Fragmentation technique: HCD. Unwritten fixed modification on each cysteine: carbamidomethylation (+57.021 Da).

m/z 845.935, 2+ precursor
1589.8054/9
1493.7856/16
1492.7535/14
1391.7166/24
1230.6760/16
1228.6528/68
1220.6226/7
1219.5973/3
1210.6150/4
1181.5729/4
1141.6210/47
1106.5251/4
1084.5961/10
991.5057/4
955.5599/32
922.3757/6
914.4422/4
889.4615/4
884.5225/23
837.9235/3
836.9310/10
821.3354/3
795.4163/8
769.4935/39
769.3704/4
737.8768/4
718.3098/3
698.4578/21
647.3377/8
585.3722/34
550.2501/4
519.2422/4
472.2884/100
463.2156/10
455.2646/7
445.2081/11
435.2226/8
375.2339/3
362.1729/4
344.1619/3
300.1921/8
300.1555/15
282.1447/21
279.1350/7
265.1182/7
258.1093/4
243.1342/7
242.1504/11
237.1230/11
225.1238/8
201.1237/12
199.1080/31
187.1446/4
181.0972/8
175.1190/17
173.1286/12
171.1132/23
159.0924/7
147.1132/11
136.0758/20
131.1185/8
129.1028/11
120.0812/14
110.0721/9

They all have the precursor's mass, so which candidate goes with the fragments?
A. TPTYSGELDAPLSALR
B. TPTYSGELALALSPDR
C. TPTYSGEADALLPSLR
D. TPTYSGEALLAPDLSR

C.

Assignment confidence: 99%
Ion assignments:
- 175.1190: y1+ +R
- 375.2339: y3+ +SL
- 472.2884: y4+ +P
- 585.3722: y5+ +L
- 698.4578: y6+ +L
- 769.4935: y7+ +A
- 884.5225: y8+ +D
- 955.5599: y9+ +A
- 1084.5961: y10+ +E
- 1141.6210: y11+ +G
- 1228.6528: y12+ +S
- 1391.7166: y13+ +Y
- 1492.7535: y14+ +T
- 1589.8054: y15+ +P
- 795.4163: y15++
- 199.1080: b2+ +TP
- 300.1555: b3+ +T
- 463.2156: b4+ +Y
- 550.2501: b5+ +S
- 922.3757: b9+
- 1219.5973: b12+ +ALL
- 455.2646: y4-NH3+
- 737.8768: y14-H2O++
- 181.0972: b2-H2O+
- 282.1447: b3-H2O+
- 445.2081: b4-H2O+
- 718.3098: b7-H2O+
- 171.1132: a2+
- 435.2226: a4+
- 836.9310: precursor-H2O++
- 173.1286: internal SL-CO
- 201.1237: internal SL
- 237.1230: internal TY-CO
- 258.1093: internal GEA
- 265.1182: internal TY
- 344.1619: internal PTY-H2O
- 362.1729: internal PTY
- 136.0758: immonium Y